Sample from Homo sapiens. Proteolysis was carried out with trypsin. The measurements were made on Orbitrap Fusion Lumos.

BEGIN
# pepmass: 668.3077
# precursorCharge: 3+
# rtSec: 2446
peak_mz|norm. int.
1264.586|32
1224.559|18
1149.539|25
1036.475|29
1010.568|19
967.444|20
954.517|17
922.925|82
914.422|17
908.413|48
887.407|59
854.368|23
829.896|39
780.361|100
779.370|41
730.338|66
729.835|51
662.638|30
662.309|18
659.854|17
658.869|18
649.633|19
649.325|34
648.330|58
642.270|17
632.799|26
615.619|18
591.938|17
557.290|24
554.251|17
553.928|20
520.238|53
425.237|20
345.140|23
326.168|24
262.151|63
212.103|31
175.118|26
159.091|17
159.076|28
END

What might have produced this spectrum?
GTADVTH[Carbamidomethyl]DLQEMKEESR
Estimated confidence: 90%

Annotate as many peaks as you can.
159.076 = b2; 175.118 = y1; 212.103 = b3-H2O; 262.151 = y2; 345.140 = b4; 520.238 = y4; 591.938 = y14+++; 615.619 = y15+++; 632.799 = y10++; 648.330 = y5; 662.309 = precursor-H2O+++; 662.638 = precursor-NH3+++; 729.835 = y11++; 730.338 = y11++ isotope; 779.370 = y6; 780.361 = y12++; 829.896 = y13++; 854.368 = b8; 887.407 = y14++; 908.413 = y7; 914.422 = y15-NH3++; 922.925 = y15++; 967.444 = b9; 1036.475 = y8; 1224.559 = b11; 1264.586 = y10